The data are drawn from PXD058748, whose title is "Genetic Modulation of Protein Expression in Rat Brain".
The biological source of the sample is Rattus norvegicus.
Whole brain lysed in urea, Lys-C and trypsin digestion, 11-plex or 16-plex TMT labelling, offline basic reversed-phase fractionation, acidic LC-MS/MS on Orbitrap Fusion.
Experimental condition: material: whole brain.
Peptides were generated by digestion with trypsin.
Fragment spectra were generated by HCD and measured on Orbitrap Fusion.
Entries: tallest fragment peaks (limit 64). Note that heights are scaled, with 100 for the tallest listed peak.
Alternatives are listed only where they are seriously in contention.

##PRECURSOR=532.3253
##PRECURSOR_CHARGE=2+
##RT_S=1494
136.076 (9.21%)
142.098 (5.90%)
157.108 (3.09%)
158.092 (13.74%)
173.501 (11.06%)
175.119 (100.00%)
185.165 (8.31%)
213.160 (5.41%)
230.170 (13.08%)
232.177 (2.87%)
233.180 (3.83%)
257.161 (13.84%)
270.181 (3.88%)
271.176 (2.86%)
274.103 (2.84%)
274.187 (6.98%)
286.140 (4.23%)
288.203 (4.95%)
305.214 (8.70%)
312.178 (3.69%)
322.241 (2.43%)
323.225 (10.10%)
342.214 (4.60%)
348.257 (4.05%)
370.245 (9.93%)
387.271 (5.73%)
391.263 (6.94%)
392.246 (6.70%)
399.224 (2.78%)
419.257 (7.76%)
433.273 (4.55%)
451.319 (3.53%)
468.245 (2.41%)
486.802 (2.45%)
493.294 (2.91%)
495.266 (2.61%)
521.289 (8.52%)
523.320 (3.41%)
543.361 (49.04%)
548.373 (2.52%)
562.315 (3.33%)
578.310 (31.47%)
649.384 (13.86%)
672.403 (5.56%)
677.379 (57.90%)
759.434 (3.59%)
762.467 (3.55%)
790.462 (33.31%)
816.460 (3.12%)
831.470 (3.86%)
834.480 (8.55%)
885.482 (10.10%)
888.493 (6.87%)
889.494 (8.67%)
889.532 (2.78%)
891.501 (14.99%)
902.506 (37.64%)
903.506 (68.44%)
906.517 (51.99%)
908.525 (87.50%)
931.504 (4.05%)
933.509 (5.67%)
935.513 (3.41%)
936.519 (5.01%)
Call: [TMTpro]-SEGVLVR
Estimated probability: 99%
Lower-ranked matches: n/a
Modified residues: a TMTpro tag on the N-terminus
Formula: C40[13C]7H83N11[15N]2O14
Calculated monoisotopic mass: 1062.6358 Da
Precursor mass error: +0.2 ppm
Share of listed intensity explained: 48%
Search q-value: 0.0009
Source protein: HECT domain E3 ubiquitin protein ligase 4 (Hectd4, A0A8I5ZZM0)
Residues: 2904-2910
Fragment assignments:
- y1, 175.119
- y2, 274.187
- y3, 387.271
- y5, 543.361
- y6, 672.403
- b1, 392.246
- b2, 521.289
- b3, 578.310
- b4, 677.379
- b5, 790.462
- b6, 889.532
- y1-H2O, 157.108
- y1-NH3, 158.092
- y2-NH3, 257.161
- y3-NH3, 370.245
- a2, 493.294
- a4, 649.384
- a5, 762.467
- prec-H2O²⁺, 523.320
- internal VL-CO, 185.165
- internal VL, 213.160
- internal GVL, 270.181
- internal EGV, 286.140
- internal EGVL, 399.224
- whole tag, 305.214